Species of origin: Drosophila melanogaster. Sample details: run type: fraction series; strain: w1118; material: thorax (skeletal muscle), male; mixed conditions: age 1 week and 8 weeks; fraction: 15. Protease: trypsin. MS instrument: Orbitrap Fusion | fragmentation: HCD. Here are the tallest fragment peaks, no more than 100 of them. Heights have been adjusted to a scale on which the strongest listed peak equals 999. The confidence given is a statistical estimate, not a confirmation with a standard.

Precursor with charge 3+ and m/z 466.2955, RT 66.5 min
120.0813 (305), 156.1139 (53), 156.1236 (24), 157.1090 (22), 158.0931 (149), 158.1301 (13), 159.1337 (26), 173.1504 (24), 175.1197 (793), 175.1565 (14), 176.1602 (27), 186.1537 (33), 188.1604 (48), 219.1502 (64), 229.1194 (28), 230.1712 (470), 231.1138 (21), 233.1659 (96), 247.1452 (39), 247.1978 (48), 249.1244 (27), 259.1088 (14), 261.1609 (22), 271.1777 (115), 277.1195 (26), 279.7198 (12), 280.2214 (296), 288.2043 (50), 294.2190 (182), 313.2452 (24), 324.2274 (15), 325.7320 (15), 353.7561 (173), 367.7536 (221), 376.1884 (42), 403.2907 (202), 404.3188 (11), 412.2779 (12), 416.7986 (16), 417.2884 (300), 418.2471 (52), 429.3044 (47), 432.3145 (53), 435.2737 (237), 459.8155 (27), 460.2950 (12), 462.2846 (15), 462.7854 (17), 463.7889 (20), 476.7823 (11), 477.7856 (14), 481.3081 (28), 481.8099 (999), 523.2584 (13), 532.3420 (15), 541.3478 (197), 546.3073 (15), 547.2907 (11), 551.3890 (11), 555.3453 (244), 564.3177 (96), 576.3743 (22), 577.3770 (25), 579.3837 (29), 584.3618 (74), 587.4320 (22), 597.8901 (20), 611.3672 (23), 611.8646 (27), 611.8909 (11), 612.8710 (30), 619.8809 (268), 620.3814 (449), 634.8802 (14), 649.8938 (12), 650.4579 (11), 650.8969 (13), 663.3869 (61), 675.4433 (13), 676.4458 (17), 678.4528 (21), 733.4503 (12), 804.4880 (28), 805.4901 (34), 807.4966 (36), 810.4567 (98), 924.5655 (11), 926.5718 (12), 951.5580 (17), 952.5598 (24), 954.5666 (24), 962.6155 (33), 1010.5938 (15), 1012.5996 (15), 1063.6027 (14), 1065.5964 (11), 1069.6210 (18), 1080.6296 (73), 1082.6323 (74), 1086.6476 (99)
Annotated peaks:
175.1197  y1+ +R
288.2043  y2+ +I
435.2737  y3+ +F
564.3177  y4+ +E
663.3869  y5+ +V
810.4567  y6+ +F
587.4320  b1+ +[+229.1629]-K[+229.1629]
294.2190  b1++
367.7536  b2++ +F
417.2884  b3++ +V
962.6155  b4+ +E
481.8099  b4++
555.3453  b5++ +F
611.8909  b6++ +I
157.1090  y1-H2O+
158.0931  y1-NH3+
271.1777  y2-NH3+
418.2471  y3-NH3+
546.3073  y4-H2O+
547.2907  y4-NH3+
460.2950  precursor-H2O+++
219.1502  internal FV-CO
229.1194  internal VE
233.1659  internal FI-CO
247.1452  internal FV
249.1244  internal EF-CO
259.1088  internal EF-H2O
261.1609  internal FI
277.1195  internal EF
376.1884  internal FVE
523.2584  internal FVEF
120.0813  immonium F
230.1712  tag ion
Possible sequences: {"[+229.1629]-K[+229.1629]FVEFIR": "99%"}
Modifications: a TMT 6/10/11-plex tag on the N-terminus and a TMT 6/10/11-plex tag on K1
Mass error: +0.2 ppm
Intensity explained: 61%
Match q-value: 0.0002